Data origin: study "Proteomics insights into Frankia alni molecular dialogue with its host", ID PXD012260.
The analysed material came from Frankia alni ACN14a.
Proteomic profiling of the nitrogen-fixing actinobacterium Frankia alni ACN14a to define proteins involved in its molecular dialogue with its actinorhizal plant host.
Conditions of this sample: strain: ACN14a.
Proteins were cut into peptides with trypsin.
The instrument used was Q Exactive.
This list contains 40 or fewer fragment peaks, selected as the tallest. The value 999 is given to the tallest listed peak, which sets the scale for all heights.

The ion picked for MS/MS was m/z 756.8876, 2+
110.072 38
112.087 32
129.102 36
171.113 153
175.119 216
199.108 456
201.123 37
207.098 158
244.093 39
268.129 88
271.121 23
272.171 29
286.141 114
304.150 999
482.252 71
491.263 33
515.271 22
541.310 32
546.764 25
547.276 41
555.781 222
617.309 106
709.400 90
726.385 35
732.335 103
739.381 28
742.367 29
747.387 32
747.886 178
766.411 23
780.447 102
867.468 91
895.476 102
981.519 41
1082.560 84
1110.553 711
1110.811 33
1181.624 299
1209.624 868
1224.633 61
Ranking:
#1 RPLSSPAGTNEVPTS [almost certain, 99%]
Mods: none | Calculated mass: 1511.7580 Da | Mass error: +1.8 ppm | Intensity explained: 80% | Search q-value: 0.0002 | From protein: N-acetyltransferase (FRAAL6783, Q0RAY4) | Order not shown by the fragments: R1-S5, P6-A7, G8-T9, T14-S15
Fragment ions: 304.15 y3, 1209.62 b12, 1110.55 b11, 199.11 int PT, 1181.62 a12, 555.78 b11²⁺, 747.89 precursor-H2O²⁺, 207.10 y2, 171.11 int PT-CO, 286.14 y3-H2O, 867.47 b9, 709.40 b7, 1082.56 a11, 482.25 b10-H2O²⁺, 981.52 b10, 244.09 int NE, 201.12 int LS, 491.26 b10²⁺, 112.09 imm. R-NH3, 541.31 b5